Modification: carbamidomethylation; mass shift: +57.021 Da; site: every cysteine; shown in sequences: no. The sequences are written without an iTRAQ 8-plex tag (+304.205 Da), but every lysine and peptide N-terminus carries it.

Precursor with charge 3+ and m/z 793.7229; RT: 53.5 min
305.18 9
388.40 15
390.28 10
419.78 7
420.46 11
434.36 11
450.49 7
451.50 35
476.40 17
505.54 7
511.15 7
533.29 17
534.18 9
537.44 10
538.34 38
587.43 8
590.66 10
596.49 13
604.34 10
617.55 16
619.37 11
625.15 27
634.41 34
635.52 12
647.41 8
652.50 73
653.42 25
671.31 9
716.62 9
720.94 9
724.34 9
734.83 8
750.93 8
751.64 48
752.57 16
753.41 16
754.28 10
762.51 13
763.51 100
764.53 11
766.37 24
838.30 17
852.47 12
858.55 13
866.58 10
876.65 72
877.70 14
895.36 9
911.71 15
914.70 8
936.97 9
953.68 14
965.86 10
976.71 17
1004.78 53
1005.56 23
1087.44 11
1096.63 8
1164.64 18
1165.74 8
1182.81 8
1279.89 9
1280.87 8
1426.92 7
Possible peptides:
  DLTEIQCDM(ox)SDVNSK - very strong, 99%
Mods: oxidation on M9; Chemical formula: C83[13C]14H163N25[15N]2O37S2; Calculated monoisotopic mass: 2378.1555 Da; Precursor error: -3.6 ppm; Bond coverage: 14 of 14; Protein match: Microtubule-actin cross-linking factor 1 (Macf1, D3ZHV2); Order not shown by the fragments: none
Fragment annotation:
ion	m/z
y1	451.50
y2	538.34
y3	652.50
y4	751.64
y5	866.58
y6	953.68
b1	420.46
b2	533.29
b3	634.41
b4	763.51
b5	876.65
b6	1004.78
b7	1164.64
b8	1279.89
b9	1426.92
b5-H2O	858.55
a2	505.54
a6	976.71
b3 isotope	635.52
y3 isotope	653.42
b4 isotope	764.53
b5 isotope	877.70
b7 isotope	1165.74
b8 isotope	1280.87

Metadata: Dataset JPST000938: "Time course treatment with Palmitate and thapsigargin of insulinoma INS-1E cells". Sample origin: Rattus rattus. Sample details: material: INS-1E insulinoma cells; strain: INS-1E. Digestion: trypsin. Acquisition details: instrument LTQ Orbitrap Velos, fragmentation CID. The fragment scans are low resolution (about ±0.5 m/z).